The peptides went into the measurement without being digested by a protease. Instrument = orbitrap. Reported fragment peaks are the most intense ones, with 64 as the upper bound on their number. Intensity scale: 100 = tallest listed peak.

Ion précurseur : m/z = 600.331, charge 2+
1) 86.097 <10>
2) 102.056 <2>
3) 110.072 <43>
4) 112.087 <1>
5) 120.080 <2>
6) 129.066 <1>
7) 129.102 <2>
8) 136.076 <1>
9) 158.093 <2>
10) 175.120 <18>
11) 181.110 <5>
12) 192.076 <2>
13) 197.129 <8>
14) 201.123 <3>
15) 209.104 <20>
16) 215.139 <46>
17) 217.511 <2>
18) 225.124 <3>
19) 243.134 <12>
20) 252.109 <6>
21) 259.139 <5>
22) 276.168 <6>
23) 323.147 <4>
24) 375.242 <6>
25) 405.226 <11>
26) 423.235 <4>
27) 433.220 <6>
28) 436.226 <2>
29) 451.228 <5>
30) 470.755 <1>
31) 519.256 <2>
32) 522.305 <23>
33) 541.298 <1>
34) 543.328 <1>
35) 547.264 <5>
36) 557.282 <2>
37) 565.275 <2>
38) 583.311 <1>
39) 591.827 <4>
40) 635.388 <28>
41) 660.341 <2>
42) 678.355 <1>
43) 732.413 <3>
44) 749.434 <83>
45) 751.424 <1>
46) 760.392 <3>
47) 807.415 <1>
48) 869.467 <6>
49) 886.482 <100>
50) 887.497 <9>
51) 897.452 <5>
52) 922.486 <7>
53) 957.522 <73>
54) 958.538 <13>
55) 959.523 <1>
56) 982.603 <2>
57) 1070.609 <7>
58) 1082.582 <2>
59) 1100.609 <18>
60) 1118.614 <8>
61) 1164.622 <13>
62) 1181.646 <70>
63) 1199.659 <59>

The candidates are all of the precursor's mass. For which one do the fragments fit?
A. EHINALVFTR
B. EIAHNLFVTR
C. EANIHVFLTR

B fits best. The b and y ions that match come to 8 for A, 13 for B and 5 for C.

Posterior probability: 99%
Explained peaks: {"y1": 175.120, "y2": 276.168, "y3": 375.242, "y4": 522.305, "y5": 635.388, "y6": 749.434, "y7": 886.482, "y8": 957.522, "y9": 1070.609, "b2": 243.134, "b4": 451.228, "b5": 565.275, "b6": 678.355, "y1-NH3": 158.093, "y2-NH3": 259.139, "y6-NH3": 732.413, "y7-NH3": 869.467, "y8-NH3++": 470.755, "b2-H2O": 225.124, "b4-H2O": 433.220, "b5-H2O": 547.264, "b6-H2O": 660.341, "b7-H2O": 807.415, "a1": 102.056, "a2": 215.139, "a4": 423.235, "p-NH3++": 591.827, "p": 1199.659, "internal-AH-CO": 181.110, "internal-VT": 201.123, "internal-AH": 209.104, "internal-HN": 252.109, "internal-AHN": 323.147, "imm(L/I)": 86.097, "imm(H)": 110.072, "imm(R-NH3)": 112.087, "imm(F)": 120.080}